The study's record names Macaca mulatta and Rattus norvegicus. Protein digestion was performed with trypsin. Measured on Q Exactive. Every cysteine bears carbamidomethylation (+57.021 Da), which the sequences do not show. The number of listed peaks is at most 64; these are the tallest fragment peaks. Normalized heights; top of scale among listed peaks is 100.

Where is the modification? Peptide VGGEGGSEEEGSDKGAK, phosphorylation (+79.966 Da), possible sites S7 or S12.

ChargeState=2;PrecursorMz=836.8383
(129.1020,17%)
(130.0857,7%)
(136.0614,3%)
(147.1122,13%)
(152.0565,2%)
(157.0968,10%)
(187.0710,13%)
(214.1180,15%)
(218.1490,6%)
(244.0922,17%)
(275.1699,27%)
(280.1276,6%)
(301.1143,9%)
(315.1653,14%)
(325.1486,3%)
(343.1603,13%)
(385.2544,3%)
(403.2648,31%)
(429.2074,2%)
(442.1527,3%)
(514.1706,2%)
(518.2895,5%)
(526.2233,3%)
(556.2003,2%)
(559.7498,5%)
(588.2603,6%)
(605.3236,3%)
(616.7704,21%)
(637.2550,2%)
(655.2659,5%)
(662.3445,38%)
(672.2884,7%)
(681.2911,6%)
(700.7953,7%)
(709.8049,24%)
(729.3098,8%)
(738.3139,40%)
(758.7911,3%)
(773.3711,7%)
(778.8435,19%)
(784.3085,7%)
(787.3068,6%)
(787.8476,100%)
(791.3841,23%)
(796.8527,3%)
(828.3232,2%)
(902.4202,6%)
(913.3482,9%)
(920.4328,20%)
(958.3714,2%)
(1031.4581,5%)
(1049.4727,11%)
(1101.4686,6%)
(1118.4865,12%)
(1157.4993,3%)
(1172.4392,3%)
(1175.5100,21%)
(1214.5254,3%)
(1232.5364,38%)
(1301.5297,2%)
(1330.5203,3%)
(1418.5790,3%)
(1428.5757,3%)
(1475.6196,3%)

Modification site S7, peptide VGGEGGS[+79.9663]EEEGSDKGAK. The ion evidence from y7 at 662.3445, y8 at 791.3841 and y9 at 920.4328 matches a modified S7 and not a modification on S12.

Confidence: 99%
Identified fragments: a2 = 129.1020, y1-NH3 = 130.0857, y1 = 147.1122, b2 = 157.0968, internal GE = 187.0710, b3 = 214.1180, y2 = 218.1490, internal GGE = 244.0922, y3 = 275.1699, internal GGEG = 301.1143, a4 = 315.1653, b4-H2O = 325.1486, b4 = 343.1603, y4-H2O = 385.2544, y4 = 403.2648, y5 = 518.2895, b7-H3PO4 = 526.2233, y11-H3PO4^2 = 559.7498, y12-H3PO4^2 = 588.2603, y6 = 605.3236, y13-H3PO4^2 = 616.7704, y12^2 = 637.2550, b8-H3PO4 = 655.2659, y7 = 662.3445, y14-H3PO4^2 = 681.2911, y15-H3PO4^2 = 709.8049, y16-H3PO4^2 = 738.3139, y15^2 = 758.7911, y8-H2O = 773.3711, b9-H3PO4 = 784.3085, y16^2 = 787.3068, parent-H3PO4^2 = 787.8476, y8 = 791.3841, parent-NH3^2 = 828.3232, y9-H2O = 902.4202, b10-H3PO4 = 913.3482, y9 = 920.4328, y10-H2O = 1031.4581, y10 = 1049.4727, y11-H3PO4 = 1118.4865, b13-H3PO4 = 1172.4392, y12-H3PO4 = 1175.5100, y13-H3PO4 = 1232.5364, y13 = 1330.5203, b16-H3PO4 = 1428.5757, y16-H3PO4 = 1475.6196